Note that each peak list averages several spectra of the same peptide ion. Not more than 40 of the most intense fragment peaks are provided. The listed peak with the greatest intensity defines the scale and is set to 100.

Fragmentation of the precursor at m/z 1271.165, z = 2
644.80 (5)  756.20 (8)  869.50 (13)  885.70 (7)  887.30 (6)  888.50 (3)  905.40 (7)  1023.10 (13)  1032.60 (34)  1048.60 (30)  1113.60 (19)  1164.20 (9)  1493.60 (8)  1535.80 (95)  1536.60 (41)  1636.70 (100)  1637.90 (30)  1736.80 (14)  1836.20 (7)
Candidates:
1. TLTYPETVTPYNIYQLQELVR | fairly confident
PTMs: none
Chemical formula: C117H181N27O36
Backbone bonds with an ion: 6 of 20
From protein: DNA-directed RNA polymerase II subunit rpb1 (rpb1, P36594)
Residues: 379-399
Species: Schizosaccharomyces pombe
Labelled peaks: 885.70 is y7, 1048.60 is y8, 1535.80 is y12, 1636.70 is y13, 1113.60 is y18++, 1164.20 is y19++, 905.40 is b8, 1493.60 is b13, 1023.10 is y17-H2O++, 887.30 is b8-H2O

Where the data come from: Species of origin: Schizosaccharomyces pombe. Dissociation method: CID. Fragment tolerance: 0.5 m/z.